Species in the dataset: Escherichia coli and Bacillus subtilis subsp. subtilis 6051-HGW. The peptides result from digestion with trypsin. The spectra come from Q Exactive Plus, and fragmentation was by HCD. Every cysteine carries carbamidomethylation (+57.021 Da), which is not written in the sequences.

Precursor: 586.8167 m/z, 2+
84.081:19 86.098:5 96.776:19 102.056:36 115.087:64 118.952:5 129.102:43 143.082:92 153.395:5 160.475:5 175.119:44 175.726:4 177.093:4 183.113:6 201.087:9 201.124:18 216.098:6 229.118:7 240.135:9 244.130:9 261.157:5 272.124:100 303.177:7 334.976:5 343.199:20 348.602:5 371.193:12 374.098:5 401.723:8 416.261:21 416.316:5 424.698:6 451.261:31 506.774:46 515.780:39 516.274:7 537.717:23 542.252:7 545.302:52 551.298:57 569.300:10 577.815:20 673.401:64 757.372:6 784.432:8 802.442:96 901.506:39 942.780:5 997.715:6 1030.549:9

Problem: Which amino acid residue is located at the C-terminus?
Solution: Arginine, written R.

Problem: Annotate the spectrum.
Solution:
175.119: y(1) +R
303.177: y(2) +Q
416.261: y(3) +L
545.302: y(4) +E
673.401: y(5) +K
802.442: y(6) +E
401.723: y(6) 2+
901.506: y(7) +V
451.261: y(7) 2+
1030.549: y(8) +E
515.780: y(8) 2+
551.298: y(9) 2+ +A
143.082: b(2) +AA
272.124: b(3) +E
371.193: b(4) +V
757.372: b(7) +EKE
784.432: y(6)-H2O
506.774: y(8)-H2O 2+
115.087: a(2)
244.130: a(3)
343.199: a(4)
577.815: p-H2O 2+
201.087: int AE
201.124: int EV-CO
229.118: int EV
84.081: imm K-NH3
86.098: imm L/I
102.056: imm E

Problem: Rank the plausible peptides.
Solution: AAEVEKELQR
Conf.: 0.99

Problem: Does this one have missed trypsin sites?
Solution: Count: 1. Location: after K6.

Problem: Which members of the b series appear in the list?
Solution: b2, b3, b4 and b7.